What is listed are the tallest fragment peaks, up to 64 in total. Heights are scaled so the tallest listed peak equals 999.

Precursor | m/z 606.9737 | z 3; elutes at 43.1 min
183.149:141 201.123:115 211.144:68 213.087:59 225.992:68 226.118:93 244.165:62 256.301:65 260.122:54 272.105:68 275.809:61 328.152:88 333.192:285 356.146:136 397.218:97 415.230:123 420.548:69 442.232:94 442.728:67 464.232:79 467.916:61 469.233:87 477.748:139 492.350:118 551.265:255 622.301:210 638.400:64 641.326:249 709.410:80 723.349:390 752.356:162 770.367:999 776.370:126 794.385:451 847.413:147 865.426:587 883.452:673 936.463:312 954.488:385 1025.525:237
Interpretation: KGQTPEELAAATASMWK (very high)
Formula: C79H127N21O26S
Calculated monoisotopic mass: 1817.8982 Da
Precursor mass error: +0.6 ppm
Bond coverage: 11 of 16
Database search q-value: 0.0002
Protein match: Helicase HerA central domain-containing protein (CT1094, Q8KDF6)
Protein positions: 104-120
Species: Chlorobaculum tepidum
Neutral mass: 1817.899 Da
Order taken from the database: K1-T4, P5-E6, W16-K17
Assigned peaks:
| m/z | ion |
|---|---|
| 333.19 | y2 |
| 464.23 | y3 |
| 551.27 | y4 |
| 622.30 | y5 |
| 723.35 | y6 |
| 794.39 | y7 |
| 865.43 | y8 |
| 936.46 | y9 |
| 415.23 | b4 |
| 641.33 | b6 |
| 770.37 | b7 |
| 883.45 | b8 |
| 442.23 | b8 2+ |
| 954.49 | b9 |
| 477.75 | b9 2+ |
| 1025.53 | b10 |
| 776.37 | y7-H2O |
| 847.41 | y8-H2O |
| 397.22 | b4-H2O |
| 752.36 | b7-H2O |
| 469.23 | b9-NH3 2+ |
| 260.12 | internal TAS |
| 328.15 | internal TPE |
| 356.15 | internal PEE |

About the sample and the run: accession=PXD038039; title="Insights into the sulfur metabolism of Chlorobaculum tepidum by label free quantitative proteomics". This sample is of Chlorobaculum tepidum TLS origin. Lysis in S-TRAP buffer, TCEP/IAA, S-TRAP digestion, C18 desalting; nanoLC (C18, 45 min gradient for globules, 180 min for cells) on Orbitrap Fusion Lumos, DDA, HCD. Conditions of this sample: material: extracellular sulfur globules; time: 40 hours post incubation. The peptides come from proteins digested with trypsin. The fragmentation method was HCD.